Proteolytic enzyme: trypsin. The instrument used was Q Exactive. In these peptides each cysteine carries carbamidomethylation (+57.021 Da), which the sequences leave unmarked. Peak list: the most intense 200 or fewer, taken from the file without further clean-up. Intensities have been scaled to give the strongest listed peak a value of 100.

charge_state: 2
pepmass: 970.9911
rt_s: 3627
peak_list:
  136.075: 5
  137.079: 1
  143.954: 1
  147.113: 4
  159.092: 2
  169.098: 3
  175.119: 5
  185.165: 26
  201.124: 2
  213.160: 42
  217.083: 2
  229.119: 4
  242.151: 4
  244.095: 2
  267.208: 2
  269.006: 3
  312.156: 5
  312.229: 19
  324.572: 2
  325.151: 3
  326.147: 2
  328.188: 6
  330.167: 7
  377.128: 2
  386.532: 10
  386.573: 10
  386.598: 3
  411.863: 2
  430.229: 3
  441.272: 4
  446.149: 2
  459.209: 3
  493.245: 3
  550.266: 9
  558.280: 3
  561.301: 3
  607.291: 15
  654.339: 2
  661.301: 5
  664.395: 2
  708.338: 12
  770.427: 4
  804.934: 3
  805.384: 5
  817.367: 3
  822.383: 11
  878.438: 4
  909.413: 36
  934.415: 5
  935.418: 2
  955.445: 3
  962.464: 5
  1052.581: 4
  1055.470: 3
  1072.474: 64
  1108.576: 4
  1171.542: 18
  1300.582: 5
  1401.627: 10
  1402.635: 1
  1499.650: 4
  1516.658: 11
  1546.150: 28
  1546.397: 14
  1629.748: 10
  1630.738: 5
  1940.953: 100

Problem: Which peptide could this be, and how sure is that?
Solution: VLVLDTEVYSNTGGQMSK (near certain)

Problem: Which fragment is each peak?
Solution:
136.075	immonium Y
137.079	immonium Y isotope
147.113	y1
185.165	a2
201.124	LD-CO internal
213.160	b2
217.083	DT internal
229.119	LD internal
312.156	LDT-H2O internal
312.229	b3
328.188	VLD internal
330.167	LDT internal
441.272	LVLD internal
459.209	LDTE internal
493.245	y4
550.266	y5
607.291	y6
708.338	y7
770.427	b7
822.383	y8
909.413	y9
962.464	prec-NH3²⁺
1072.474	y10
1171.542	y11
1300.582	y12
1401.627	y13
1402.635	y13 isotope
1516.658	y14
1629.748	y15
1630.738	y15 isotope

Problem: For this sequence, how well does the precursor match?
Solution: Calculation gives m/z 970.9853, hence an error of +5.9 ppm.

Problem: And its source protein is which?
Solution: Putative 2-oxoacid-flavodoxin fused oxidoreductase:conserved protein 4Fe-4S cluster binding protein (ydbK, A0A0B7GX55, Treponema phagedenis), residues 1001 to 1018 (shared; other genes: 2).

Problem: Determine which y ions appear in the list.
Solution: y1, y4, y5, y6, y7, y8, y9, y10, y11, y12, y13, y14 and y15.